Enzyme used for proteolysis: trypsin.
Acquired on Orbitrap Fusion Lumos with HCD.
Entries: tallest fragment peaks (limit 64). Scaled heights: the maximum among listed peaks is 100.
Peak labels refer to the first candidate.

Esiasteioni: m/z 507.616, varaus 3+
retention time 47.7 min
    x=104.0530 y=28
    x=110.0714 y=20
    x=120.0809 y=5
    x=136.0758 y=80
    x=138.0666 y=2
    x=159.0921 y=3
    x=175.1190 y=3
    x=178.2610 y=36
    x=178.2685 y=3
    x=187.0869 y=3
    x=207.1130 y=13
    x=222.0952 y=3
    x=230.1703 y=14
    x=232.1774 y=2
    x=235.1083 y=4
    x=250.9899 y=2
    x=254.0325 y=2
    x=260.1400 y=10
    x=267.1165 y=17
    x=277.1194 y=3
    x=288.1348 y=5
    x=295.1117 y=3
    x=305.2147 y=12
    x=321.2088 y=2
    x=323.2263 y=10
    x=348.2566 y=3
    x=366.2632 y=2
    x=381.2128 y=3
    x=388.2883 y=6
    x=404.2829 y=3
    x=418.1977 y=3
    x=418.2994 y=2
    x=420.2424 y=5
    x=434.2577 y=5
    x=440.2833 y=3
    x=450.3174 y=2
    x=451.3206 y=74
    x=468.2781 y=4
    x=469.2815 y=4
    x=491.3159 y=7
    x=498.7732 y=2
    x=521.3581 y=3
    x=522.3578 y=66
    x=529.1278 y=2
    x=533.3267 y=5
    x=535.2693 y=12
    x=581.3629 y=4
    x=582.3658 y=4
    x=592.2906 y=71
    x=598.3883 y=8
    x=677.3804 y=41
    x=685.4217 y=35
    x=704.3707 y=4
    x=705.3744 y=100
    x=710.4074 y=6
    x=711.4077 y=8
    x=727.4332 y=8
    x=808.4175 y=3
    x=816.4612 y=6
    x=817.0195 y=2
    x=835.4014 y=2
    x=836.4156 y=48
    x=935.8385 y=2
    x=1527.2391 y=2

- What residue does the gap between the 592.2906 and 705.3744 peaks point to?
  The gap is 113.0838, which matches leucine or isoleucine (L/I), residue mass 113.0841.

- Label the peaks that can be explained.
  {"451.3206": "y1", "522.3578": "y2", "685.4217": "y3", "816.4612": "y4", "420.2424": "b1", "535.2693": "b2", "592.2906": "b3", "705.3744": "b4", "836.4156": "b5", "677.3804": "a4", "808.4175": "a5", "207.1130": "YA-CO internal", "235.1083": "YA internal", "267.1165": "MY-CO internal", "295.1117": "MY internal", "104.0530": "immonium M", "136.0758": "immonium Y", "305.2147": "intact tag"}

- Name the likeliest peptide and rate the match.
  [+304.2071]-DDGIMYAK[+304.2071]
Match confidence: 99%
Alternatives: none found